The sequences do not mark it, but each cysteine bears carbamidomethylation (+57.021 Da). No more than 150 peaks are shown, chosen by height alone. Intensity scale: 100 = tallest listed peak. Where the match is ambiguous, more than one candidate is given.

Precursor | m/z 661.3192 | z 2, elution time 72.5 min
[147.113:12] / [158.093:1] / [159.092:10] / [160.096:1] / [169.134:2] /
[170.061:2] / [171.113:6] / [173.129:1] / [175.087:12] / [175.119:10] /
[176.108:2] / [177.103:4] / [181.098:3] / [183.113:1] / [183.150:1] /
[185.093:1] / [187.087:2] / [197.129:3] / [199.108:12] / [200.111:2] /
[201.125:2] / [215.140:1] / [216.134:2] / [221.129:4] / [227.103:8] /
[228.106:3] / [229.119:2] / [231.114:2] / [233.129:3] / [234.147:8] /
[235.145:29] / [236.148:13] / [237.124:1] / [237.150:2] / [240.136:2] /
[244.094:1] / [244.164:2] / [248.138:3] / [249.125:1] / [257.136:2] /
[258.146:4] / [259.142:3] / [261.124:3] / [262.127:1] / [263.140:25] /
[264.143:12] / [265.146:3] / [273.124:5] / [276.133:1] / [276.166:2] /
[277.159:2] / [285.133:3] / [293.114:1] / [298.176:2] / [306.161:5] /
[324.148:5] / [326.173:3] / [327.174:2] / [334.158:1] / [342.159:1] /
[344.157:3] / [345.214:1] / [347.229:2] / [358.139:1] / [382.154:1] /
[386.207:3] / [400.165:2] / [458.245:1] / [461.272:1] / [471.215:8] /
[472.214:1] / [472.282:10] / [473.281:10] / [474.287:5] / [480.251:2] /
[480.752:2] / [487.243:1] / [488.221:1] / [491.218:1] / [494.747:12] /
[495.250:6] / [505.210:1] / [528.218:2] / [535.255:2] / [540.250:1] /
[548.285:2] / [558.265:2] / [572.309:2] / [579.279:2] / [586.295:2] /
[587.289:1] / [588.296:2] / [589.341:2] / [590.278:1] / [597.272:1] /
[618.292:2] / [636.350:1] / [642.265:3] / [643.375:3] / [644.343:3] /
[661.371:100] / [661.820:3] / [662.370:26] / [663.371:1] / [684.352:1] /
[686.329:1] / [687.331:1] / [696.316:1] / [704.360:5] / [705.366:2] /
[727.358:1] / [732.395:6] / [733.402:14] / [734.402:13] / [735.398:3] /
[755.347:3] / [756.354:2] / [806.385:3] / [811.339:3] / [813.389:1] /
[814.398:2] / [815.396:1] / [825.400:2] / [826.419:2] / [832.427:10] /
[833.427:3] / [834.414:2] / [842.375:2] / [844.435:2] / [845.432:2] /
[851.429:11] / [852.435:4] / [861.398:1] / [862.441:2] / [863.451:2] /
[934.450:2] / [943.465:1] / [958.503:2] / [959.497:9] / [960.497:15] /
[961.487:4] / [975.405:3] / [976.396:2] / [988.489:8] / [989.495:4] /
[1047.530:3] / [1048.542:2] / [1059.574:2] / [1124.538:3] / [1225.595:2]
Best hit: FWHFDQNLSK (99%)
Elemental formula: C63H84N16O16 | Monoisotopic mass: 1320.6251 Da | Intensity explained: 18% | Cleavages seen: 8 of 9
Peak identities:
147.11: y1
494.75: y8²⁺
851.43: y7
159.09: imm W
988.49: y8
234.15: y2
471.22: b3
495.25: y8²⁺ isotope
306.16: a2
704.36: y6
852.44: y7 isotope
989.50: y8 isotope
975.41: b7
216.13: y2-H2O
400.17: internal HFD
618.29: b4
705.37: y6 isotope
589.34: y5
579.28: y9-NH3²⁺
572.31: y5-NH3
347.23: y3
528.22: internal HFDQ
834.41: y7-NH3
461.27: y4
472.21: b3 isotope
505.21: internal FDQN
358.14: internal DQN
334.16: b2
160.10: imm W isotope

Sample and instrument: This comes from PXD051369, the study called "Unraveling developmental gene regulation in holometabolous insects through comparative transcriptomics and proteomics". Sample source (organism): Bombyx mori. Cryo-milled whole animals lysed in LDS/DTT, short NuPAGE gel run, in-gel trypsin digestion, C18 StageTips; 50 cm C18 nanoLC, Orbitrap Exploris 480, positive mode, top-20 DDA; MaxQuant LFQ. Recorded for this sample: material: whole animal; time: pupa, day 3 post-pupation; stage: pupa. Protein digestion was performed with trypsin. Peptides were fragmented with HCD and the spectra were recorded on Orbitrap Exploris 480.